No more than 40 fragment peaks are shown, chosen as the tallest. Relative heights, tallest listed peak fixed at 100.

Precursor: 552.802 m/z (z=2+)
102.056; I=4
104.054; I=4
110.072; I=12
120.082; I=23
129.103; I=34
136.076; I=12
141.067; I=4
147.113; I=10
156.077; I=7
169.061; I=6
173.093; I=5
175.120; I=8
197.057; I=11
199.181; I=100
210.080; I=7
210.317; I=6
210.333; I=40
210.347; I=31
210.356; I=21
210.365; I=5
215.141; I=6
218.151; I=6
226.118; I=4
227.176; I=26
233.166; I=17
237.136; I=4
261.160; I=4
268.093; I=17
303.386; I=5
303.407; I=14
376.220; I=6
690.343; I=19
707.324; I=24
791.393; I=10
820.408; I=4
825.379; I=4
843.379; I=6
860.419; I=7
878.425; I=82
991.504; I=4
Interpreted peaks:
- 199.181: a2
- 878.425: y9
- 129.103: y1-H2O
- 227.176: b2
- 690.343: y7
- 147.113: y1
- 791.393: y8
- 860.419: y9-H2O
- 376.220: y4
- 991.504: y10
- 102.056: immonium E
Best candidate: LISTGQEAASK
Reliability: almost certain
Formula: C46H81N13O18
Monoisotopic mass: 1103.5823 Da
Intensity explained: 49%
Bonds covered: 6 of 10
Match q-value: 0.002
Species: Drosophila melanogaster
Order not fixed by the main ion series: G5-E7, A8-S10

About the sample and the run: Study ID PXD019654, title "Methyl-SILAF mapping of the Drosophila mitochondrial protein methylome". The sample analysed here came from Drosophila melanogaster. Proteins were cut into peptides with trypsin. Fragmentation was done with HCD.